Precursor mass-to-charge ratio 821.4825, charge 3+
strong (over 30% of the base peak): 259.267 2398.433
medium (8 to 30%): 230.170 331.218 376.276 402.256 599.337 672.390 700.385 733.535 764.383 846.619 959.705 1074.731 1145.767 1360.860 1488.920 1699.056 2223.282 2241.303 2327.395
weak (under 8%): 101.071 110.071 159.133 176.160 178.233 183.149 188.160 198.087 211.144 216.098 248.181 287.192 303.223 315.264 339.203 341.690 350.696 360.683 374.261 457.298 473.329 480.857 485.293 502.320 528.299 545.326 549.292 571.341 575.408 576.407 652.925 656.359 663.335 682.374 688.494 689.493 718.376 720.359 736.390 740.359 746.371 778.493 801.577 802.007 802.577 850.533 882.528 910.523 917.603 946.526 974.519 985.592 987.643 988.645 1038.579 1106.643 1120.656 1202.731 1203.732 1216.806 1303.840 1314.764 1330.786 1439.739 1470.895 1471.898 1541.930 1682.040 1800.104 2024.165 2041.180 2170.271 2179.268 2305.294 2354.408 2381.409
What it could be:
  [TMT6plex]-TAM[Oxidation]NTPIQGSAADIIK[TMT6plex]K[TMT6plex]: 99%
PTMs: a TMT 6/10/11-plex tag on the N-terminus, oxidation on M3, a TMT 6/10/11-plex tag on K16 and a TMT 6/10/11-plex tag on K17; Chemical formula: C99[13C]12H191N24[15N]3O32S; Monoisotopic mass: 2461.4183 Da; Precursor mass error: +3.0 ppm; Matched intensity: 47%; Backbone bonds with an ion: 15 of 16; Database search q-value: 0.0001; Protein: DNA polymerase I (polA, O34996); Residues: 794-810; Residues the ladder does not order: P6-I7
Matched peaks:
230.17 intact tag
959.71 y4
1360.86 y9
700.39 b5-CH4SO
733.54 y2
1699.06 y12
764.38 b5
376.28 y1
599.34 b4-CH4SO
1145.77 y6
402.26 b2
846.62 y3
1074.73 y5
1488.92 y10
331.22 b1
1216.81 y7
910.52 b7-CH4SO
549.29 b3
1471.90 y10-NH3
485.29 b3-CH4SO
746.37 b5-H2O
663.34 b4
339.20 int. PIQ
303.22 a1
974.52 b7
1682.04 y12-NH3
1303.84 y8
736.39 a5
1439.74 b13-CH4SO
374.26 a2
1038.58 b8-CH4SO
1800.10 y13
198.09 int. GSA-H2O
101.07 immonium Q
946.53 a7
216.10 int. GSA
1470.90 y10-H2O

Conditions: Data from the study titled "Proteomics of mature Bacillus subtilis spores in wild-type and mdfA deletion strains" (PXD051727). The origin of the sample is Bacillus subtilis PY79. Proteolysis: trypsin. MS instrument: Orbitrap Fusion.